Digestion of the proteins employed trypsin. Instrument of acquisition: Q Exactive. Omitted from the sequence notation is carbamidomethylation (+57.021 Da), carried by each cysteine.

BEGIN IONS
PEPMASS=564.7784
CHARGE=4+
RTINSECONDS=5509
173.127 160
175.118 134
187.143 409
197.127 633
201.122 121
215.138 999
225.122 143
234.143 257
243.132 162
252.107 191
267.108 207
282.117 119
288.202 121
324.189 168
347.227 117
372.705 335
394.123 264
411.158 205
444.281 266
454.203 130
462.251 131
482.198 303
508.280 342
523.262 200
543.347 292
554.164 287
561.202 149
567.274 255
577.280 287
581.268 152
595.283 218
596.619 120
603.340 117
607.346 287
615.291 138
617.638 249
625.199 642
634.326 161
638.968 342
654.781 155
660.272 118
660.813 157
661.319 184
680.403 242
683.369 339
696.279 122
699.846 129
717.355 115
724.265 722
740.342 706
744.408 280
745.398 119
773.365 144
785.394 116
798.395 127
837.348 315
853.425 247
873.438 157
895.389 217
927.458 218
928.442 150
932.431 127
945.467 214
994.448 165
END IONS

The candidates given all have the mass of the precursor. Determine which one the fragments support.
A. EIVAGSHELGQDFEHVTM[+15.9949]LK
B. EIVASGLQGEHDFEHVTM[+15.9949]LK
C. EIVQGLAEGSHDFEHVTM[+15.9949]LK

The answer is A, EIVAGSHELGQDFEHVTM[+15.9949]LK. Matched ions (b and y): 11 for A, 9 for B and 9 for C.

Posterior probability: 99%
Peak assignments: 215.138 = a2 | 508.280 = y4 | 638.968 = y17^3+ | 372.705 = y6^2+ | 543.347 = y5-CH4SO | 607.346 = y5 | 744.408 = y6 | 444.281 = y4-CH4SO | 567.274 = y14^3+ | 680.403 = y6-CH4SO | 411.158 = internal GSHE | 661.319 = y11^2+ iso1 | 324.189 = b3-H2O | 243.132 = b2 | 660.813 = y11^2+ | 873.438 = y7 | 773.365 = y13-NH3^2+ | 225.122 = b2-H2O | 615.291 = y16^3+ | 282.117 = internal GSH | 717.355 = y12^2+